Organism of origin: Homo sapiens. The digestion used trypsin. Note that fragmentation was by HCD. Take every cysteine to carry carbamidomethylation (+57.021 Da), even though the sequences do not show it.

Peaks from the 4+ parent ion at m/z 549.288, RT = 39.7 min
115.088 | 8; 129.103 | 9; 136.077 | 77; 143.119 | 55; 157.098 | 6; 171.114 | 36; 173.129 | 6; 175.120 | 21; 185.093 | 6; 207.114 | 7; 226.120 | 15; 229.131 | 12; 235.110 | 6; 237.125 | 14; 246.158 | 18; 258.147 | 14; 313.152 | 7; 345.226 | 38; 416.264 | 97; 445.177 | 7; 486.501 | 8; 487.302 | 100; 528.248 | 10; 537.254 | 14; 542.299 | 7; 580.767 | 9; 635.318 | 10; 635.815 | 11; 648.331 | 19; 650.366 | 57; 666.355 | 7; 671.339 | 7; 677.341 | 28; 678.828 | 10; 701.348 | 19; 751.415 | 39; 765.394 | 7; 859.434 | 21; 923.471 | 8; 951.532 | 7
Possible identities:
#1 AVSPQSTKPM(+15.99)AESITYAAVAR - almost certain, 99%
PTMs: oxidation on M10
Molecular formula: C94H156N26O32S
Calculated mass: 2193.1100 Da
Share of listed intensity explained: 74%
Protein: Leukocyte-associated immunoglobulin-like receptor 1 (LAIR1, Q6GTX8)
Location: 266-286
Protein's organism: Homo sapiens
Order taken from the database: A1-V2, P4-T7, K8-E12, S13-I14
Annotation: 136.077 = imm(Y), 143.119 = a2, 157.098 = int SP-CO, 171.114 = b2, 175.120 = y1, 185.093 = int SP, 207.114 = int YA-CO, 226.120 = int PQ, 229.131 = y2-NH3, 235.110 = int YA, 246.158 = y2, 258.147 = b3, 313.152 = int SPQ, 345.226 = y3, 416.264 = y4, 445.177 = int PM(+15.99)AE, 487.302 = y5, 542.299 = int PQSTK, 650.366 = y6, 671.339 = b7, 751.415 = y7, 951.532 = y9